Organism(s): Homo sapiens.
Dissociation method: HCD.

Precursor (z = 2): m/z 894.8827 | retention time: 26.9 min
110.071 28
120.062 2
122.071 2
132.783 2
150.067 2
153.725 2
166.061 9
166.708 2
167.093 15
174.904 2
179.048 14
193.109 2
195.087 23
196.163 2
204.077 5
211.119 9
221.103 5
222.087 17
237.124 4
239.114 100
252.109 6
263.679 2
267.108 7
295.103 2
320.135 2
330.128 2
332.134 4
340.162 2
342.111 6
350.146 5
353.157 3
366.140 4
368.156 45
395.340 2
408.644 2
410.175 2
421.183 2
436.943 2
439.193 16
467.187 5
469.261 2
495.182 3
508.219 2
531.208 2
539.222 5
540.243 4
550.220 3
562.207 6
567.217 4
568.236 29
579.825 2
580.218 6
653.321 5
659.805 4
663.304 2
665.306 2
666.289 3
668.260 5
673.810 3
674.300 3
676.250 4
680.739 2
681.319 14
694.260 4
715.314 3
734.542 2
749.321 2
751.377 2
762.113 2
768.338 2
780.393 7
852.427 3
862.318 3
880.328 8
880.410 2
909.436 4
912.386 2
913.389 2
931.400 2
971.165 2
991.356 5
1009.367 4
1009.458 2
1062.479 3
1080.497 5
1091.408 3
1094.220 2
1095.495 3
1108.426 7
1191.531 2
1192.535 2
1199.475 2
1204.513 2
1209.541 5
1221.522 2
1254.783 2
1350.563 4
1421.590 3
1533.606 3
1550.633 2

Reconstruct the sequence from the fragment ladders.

Neutral precursor mass: 1787.751 Da, from m/z 894.8827 at charge 2+.

Start at 19.018 (water plus a proton) and follow the y series from the C-terminus:
y1 179.048: +160.030 = C(+57.02)
y2 342.111: +163.063 = Y
y4 580.218: +238.107 = tentatively H + T, order unknown
y5 694.260: +114.042 = N
y ion 880.328: +186.068 = tentatively W, or A + D, or E + G, order unknown
y ion 1009.367: +129.039 = E
y ion 1108.426: +99.059 = V
y ion 1221.522: +113.096 = L/I
y ion 1350.563: +129.041 = E
y ion 1421.590: +71.027 = A
y ion 1550.633: +129.043 = E
From the last y ion to the whole peptide (MH+): 238.13 = tentatively H + T, order unknown

b series read N-terminus first; origin at a proton (1.007):
b2 239.114: +238.107 = tentatively H + T, order unknown
b3 368.156: +129.042 = E
b4 439.193: +71.037 = A
b5 568.236: +129.043 = E
b6 681.319: +113.083 = L/I
b7 780.393: +99.074 = V
b8 909.436: +129.043 = E
b10 1095.495: +186.059 = tentatively A + D, or E + G, order unknown
b11 1209.541: +114.046 = N

So far the sequence reads [238.107]EAELVE[186.059]N[238.107]YC[Carbamidomethyl], with masses in place of the unread parts. Any L could be I.

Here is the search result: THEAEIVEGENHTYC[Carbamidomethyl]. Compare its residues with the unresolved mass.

Gap 238.107 -> TH (238.107)
Gap 186.059 -> GE (186.064)
Gap 238.107 -> HT (238.107)
Its calculated mass is 1787.742 Da, and the precursor gives 1787.751.

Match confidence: 99%
Fragment matches:
* 110.071 = Imm-H
* 179.048 = y1
* 211.119 = a2
* 221.103 = b2-H2O
* 239.114 = b2
* 252.109 = int. NH
* 267.108 = int. HE
* 330.128 = int. EAE
* 340.162 = a3
* 342.111 = y2
* 350.146 = b3-H2O
* 353.157 = int. NHT
* 368.156 = b3
* 421.183 = b4-H2O
* 439.193 = b4
* 467.187 = int. HEAE
* 540.243 = a5
* 550.220 = b5-H2O
* 562.207 = y4-H2O
* 568.236 = b5
* 580.218 = y4
* 653.321 = a6
* 663.304 = b6-H2O
* 676.250 = y5-H2O
* 681.319 = b6
* 694.260 = y5
* 715.314 = b13-H2O++
* 780.393 = b7
* 862.318 = y7-H2O
* 880.328 = y7
* 909.436 = b8
* 991.356 = y8-H2O
* 1009.367 = y8
* 1091.408 = y9-NH3
* 1095.495 = b10
* 1108.426 = y9
* 1191.531 = b11-H2O
* 1192.535 = b11-H2O 13C
* 1209.541 = b11
* 1221.522 = y10
* 1350.563 = y11
* 1421.590 = y12
* 1533.606 = y13-NH3
* 1550.633 = y13